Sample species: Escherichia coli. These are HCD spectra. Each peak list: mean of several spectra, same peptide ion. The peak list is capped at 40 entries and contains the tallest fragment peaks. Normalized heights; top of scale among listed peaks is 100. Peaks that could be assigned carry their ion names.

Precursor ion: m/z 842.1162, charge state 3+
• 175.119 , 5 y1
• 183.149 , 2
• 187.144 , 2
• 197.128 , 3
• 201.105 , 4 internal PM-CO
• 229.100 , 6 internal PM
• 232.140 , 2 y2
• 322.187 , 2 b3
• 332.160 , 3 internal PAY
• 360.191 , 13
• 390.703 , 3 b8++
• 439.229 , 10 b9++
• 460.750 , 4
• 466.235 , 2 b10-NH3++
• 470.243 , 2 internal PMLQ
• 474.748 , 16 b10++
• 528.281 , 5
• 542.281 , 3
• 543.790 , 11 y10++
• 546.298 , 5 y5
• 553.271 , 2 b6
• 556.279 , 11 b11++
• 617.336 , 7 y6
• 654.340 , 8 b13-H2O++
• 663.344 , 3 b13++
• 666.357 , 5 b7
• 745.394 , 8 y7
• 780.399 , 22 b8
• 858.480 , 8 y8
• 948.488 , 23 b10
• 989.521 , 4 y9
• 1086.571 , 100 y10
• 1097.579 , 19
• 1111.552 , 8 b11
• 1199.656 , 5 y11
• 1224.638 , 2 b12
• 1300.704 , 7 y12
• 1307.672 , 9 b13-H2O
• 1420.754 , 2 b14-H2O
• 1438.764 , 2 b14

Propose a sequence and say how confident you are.
LAHSSGINPAYLTIPMLQASNLGR (0.99)